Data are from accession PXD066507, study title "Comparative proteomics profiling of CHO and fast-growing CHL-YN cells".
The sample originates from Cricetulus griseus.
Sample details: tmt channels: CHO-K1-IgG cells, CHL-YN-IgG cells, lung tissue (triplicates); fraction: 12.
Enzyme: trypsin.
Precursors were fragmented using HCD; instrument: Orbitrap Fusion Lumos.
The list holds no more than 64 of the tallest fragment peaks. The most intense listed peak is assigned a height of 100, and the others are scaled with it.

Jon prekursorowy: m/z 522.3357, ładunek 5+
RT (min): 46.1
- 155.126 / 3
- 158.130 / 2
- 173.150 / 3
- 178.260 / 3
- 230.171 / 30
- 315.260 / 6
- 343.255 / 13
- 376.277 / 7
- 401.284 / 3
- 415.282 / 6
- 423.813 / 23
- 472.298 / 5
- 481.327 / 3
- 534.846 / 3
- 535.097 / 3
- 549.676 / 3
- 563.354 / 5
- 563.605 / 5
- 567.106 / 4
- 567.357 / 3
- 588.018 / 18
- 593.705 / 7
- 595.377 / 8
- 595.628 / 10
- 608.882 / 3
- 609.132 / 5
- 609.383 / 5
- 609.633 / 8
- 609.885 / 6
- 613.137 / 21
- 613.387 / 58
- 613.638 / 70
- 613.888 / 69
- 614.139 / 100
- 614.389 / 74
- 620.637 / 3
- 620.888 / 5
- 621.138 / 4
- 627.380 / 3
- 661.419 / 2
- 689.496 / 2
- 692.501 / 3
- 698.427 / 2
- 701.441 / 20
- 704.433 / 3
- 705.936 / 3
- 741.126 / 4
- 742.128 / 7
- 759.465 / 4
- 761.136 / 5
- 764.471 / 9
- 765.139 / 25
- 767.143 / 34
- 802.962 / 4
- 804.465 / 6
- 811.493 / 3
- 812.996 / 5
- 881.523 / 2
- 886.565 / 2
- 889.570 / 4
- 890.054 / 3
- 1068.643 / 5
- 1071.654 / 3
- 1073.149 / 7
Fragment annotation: y1 +K(tmt) 376.277; y3^2 +IK(tmt) 423.813; y4^2 +D 481.327; y6^2 +YE 627.380; y9^2 +PAK(tmt) 890.054; y9^3 593.705; b1 +(tmt)-L 343.255; b2 +E 472.298; b3^2 +K(tmt) 415.282; b8^3 549.676; b9^2 +D 881.523; b9^3 588.018; a1 315.260; whole tag 230.171
Rank 1: (tmt)-LEK(tmt)PAK(tmt)YEDIK(tmt)K(tmt)
P(correct): 0.90
Modifications: a TMT 6/10/11-plex tag on the N-terminus, a TMT 6/10/11-plex tag on K3, a TMT 6/10/11-plex tag on K6, a TMT 6/10/11-plex tag on K11 and a TMT 6/10/11-plex tag on K12; Chemical formula: C107[13C]20H212N21[15N]5O30; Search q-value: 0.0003; Measured neutral mass: 2606.642 Da; Residues the ladder does not order: P4-K6, Y7-E8, I10-K11